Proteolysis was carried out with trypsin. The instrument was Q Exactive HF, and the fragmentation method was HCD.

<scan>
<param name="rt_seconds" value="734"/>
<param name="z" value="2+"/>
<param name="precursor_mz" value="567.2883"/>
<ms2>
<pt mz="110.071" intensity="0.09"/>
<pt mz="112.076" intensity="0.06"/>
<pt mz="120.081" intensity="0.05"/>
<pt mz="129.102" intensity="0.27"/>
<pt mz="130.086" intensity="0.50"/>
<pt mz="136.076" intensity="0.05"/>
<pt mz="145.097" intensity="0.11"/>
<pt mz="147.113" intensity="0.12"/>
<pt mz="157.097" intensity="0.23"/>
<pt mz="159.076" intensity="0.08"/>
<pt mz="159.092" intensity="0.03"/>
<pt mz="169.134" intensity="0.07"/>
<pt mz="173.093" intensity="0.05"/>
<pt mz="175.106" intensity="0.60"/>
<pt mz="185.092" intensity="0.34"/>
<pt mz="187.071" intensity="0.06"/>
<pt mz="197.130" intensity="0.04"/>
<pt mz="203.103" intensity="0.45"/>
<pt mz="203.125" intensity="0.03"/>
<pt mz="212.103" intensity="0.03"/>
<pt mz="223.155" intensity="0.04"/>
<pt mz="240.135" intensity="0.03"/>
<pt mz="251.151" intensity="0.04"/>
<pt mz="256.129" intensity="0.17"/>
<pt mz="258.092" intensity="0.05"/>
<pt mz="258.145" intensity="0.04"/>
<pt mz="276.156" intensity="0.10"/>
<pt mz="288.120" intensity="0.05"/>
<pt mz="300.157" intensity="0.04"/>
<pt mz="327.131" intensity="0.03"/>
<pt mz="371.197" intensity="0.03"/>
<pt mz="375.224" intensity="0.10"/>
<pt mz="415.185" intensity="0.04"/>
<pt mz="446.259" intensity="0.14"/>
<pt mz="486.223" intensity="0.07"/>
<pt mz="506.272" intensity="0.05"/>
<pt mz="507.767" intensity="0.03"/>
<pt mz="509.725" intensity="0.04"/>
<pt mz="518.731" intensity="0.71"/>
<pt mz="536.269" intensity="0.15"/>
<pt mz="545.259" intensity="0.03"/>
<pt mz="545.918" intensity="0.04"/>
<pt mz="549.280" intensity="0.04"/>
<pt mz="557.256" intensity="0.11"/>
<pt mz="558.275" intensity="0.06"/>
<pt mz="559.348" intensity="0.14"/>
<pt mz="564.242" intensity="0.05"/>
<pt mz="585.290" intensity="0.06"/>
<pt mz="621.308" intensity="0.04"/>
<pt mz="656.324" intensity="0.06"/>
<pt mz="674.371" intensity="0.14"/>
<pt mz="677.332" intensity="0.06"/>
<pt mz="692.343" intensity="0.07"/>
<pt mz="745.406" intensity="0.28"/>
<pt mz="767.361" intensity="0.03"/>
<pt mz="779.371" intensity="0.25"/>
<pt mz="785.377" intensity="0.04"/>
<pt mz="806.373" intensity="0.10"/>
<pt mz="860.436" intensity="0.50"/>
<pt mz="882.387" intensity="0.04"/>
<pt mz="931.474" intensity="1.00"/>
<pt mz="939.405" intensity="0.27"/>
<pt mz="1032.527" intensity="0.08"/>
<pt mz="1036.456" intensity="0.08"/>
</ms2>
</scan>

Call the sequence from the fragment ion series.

Precursor neutral mass is 1132.562 Da (m/z 567.2883, charge state 2+).

Here is the y series, read from the C-terminus and starting from water plus a proton (19.018):
y1 147.113: +128.095 = K
y2 276.156: +129.043 = E
y3 375.224: +99.068 = V
y4 446.259: +71.035 = A
y5 559.348: +113.089 = L/I
y6 674.371: +115.023 = D
y7 745.406: +71.035 = A
y8 860.436: +115.030 = D
y9 931.474: +71.038 = A
y10 1032.527: +101.053 = T
How far from the last y ion to MH+? 101.04 = T

With a calculated mass of 1132.561 Da, TTADADLAVEK is the matched peptide. The mass differences alone cannot distinguish L from I.

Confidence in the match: confident, 99%
Annotation:
931.474 y9
175.106 a2
860.436 y8
130.086 y1-NH3
203.103 b2
185.092 b2-H2O
745.406 y7
129.102 y1-H2O
256.129 b3-H2O
674.371 y6
559.348 y5
446.259 y4
147.113 y1
145.097 int. TA-CO
375.224 y3
276.156 y2
1032.527 y10
159.076 int. AD-CO
558.275 precursor-H2O 2+
187.071 int. AD
173.093 int. TA
288.120 int. TAD
300.157 int. ADL
258.145 y2-H2O
415.185 int. DADL
507.767 y10-H2O 2+